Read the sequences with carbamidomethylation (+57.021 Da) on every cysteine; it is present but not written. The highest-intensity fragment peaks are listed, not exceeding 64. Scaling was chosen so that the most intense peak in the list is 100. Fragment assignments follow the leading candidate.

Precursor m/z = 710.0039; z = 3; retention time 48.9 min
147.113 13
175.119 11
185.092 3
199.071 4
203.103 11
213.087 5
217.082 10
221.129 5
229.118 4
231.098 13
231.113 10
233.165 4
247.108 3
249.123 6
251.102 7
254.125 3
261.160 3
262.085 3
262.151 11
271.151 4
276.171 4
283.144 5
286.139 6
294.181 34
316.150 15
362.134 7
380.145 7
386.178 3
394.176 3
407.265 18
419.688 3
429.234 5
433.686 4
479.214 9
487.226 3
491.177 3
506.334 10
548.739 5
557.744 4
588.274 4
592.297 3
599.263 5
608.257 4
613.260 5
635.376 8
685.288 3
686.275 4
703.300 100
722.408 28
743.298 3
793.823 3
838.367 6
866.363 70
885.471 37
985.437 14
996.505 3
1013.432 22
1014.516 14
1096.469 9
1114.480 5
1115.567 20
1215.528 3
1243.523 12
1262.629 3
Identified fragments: y1 (147.113), y2 (294.181), y3 (407.265), y4 (506.334), y5 (635.376), y6 (722.408), y7 (885.471), y8 (1014.516), y9 (1115.567), y10 (1262.629), b2 (271.151), b3 (386.178), b4 (487.226), b5 (588.274), b6 (703.300), b7 (866.363), b7++ (433.686), b8 (1013.432), b9 (1114.480), b9++ (557.744), b10 (1243.523), y2-H2O (276.171), y8-H2O (996.505), b2-NH3 (254.125), b6-H2O (685.288), b6-NH3 (686.275), b9-H2O (1096.469), b9-H2O++ (548.739), b10-H2O++ (613.260), a7 (838.367), a8 (985.437), a10 (1215.528), internal TT-H2O (185.092), internal DT-H2O (199.071), internal TT (203.103), internal TE-H2O (213.087), internal DT (217.082), internal FT-CO (221.129), internal EV (229.118), internal TE (231.098), internal FT-H2O (231.113), internal IF-CO (233.165), internal FT (249.123), internal YS (251.102), internal IF (261.160), internal SEV (316.150), internal TDY-H2O (362.134), internal TDY (380.145), internal SEVI (429.234), internal YSEV (479.214)
Potential peptides:
1. NRDTTDYFTEYSEVIFK (99%)
Mods: none | Mass error: +4.8 ppm | Matched intensity: 90% | From protein: Beta-glucosidase A (bglA, P26208) | Residues: 136-152 | Species: Acetivibrio thermocellus | Observed mass: 2126.990 Da

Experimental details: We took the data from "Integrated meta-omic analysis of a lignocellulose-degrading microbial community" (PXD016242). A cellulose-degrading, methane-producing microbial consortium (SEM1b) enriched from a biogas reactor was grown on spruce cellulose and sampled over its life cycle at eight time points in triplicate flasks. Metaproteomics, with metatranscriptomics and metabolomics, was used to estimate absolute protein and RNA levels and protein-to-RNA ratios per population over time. Experimental condition: organism: SEM1b microbial consortium (Ruminiclostridium thermocellum, Coprothermobacter proteolyticus, Methanothermobacter thermautotrophicus and others); material: cells from culture; medium: spruce cellulose medium; time: 23 h. The sample was digested using trypsin. Mass spectrometer Q Exactive, fragmentation HCD.